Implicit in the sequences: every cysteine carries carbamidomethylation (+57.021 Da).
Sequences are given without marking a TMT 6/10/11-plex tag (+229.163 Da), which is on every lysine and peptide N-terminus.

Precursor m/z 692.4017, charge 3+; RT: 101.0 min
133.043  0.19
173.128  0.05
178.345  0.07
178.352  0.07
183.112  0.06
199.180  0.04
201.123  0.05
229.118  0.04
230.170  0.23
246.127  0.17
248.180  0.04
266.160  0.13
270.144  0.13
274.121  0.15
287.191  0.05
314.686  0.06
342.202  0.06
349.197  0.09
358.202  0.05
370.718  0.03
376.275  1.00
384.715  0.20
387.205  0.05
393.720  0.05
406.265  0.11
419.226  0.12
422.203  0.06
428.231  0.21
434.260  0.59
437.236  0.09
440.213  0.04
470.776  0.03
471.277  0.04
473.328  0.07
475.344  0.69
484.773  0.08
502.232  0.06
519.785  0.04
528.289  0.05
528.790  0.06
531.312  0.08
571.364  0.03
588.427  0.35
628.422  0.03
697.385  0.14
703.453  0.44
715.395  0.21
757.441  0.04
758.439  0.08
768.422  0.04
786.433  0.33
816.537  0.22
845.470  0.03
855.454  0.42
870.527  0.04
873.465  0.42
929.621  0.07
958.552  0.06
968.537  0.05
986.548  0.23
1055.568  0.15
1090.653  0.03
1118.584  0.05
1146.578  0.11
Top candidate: GFPPSASLCLLDLVK
Estimated probability: 99%
PTMs: only the fixed ones; Elemental formula: C90[13C]8H161N19[15N]2O25S; Calculated mass: 2074.1902 Da; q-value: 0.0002; Taxon: Homo sapiens; Order not shown by the fragments: P4-S5
Peak identities:
* 133.043 = imm(C(cam))
* 173.128 = int(SL-CO)
* 183.112 = int(SL-H2O)
* 201.123 = int(SL)
* 229.118 = int(LD)
* 230.170 = whole tag
* 246.127 = int(LC-CO)
* 274.121 = int(LC)
* 287.191 = b1
* 342.202 = int(LLD)
* 376.275 = y1
* 387.205 = int(LCL)
* 406.265 = a2
* 434.260 = b2
* 440.213 = int(PPSAS)
* 475.344 = y2
* 502.232 = int(CLLD)
* 531.312 = b3
* 588.427 = y3
* 697.385 = b5-H2O
* 703.453 = y4
* 715.395 = b5
* 758.439 = a6
* 768.422 = b6-H2O
* 786.433 = b6
* 816.537 = y5
* 845.470 = a7
* 855.454 = b7-H2O
* 873.465 = b7
* 929.621 = y6
* 958.552 = a8
* 968.537 = b8-H2O
* 986.548 = b8
* 1118.584 = a9
* 1146.578 = b9

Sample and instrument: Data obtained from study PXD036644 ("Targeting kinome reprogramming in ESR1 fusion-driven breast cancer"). Species in the dataset: Homo sapiens and Mus musculus. Enzymatic digestion was performed using trypsin. The fragmentation method was HCD, and the measurements were made on LTQ Orbitrap.